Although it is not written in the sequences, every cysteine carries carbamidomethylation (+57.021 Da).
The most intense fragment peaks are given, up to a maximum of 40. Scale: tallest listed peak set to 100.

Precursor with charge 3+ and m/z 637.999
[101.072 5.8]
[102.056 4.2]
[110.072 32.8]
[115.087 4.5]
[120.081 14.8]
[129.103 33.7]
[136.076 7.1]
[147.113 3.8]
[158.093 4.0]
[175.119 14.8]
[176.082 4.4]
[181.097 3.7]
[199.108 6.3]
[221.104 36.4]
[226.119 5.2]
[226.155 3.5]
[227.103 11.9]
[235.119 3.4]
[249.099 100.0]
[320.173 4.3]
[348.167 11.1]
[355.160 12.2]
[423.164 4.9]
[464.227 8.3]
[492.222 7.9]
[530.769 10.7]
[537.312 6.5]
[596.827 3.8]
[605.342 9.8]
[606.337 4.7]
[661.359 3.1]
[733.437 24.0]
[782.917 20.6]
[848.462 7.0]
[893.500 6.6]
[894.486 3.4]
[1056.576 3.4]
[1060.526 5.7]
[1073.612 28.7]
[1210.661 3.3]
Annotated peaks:
175.119: y1
605.342: y5
733.437: y6
848.462: y7
1073.612: y9
537.312: y9++
1210.661: y10
782.917: y13++
249.099: b2
348.167: b3
158.093: y1-NH3
661.359: y11-NH3++
221.104: a2
320.173: a3
199.108: PE-CO internal
226.155: PK internal
227.103: PE internal
235.119: HP internal
355.160: PEQ internal
492.222: PEQH internal
101.072: Imm-Q
102.056: Imm-E
110.072: Imm-H
120.081: Imm-F
First choice: [Gln->pyro-Glu]-QHVPEQHPKDKPSFVR
Posterior probability: 99%
PTMs: cyclisation to pyroglutamate on the N-terminus
Bonds covered: 8 of 15
Protein match: Protein unc-45 homolog A (UNC45A, Q9H3U1)
Protein positions: 618-633
Observed mass: 1910.975 Da
Residues whose order the peaks leave open: Q1-H2, P4-Q6, P8-K9, P12-V15

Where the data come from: Sample from Homo sapiens. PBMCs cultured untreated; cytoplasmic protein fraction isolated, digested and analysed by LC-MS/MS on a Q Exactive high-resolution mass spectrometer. The protease used was trypsin. Fragmentation = HCD.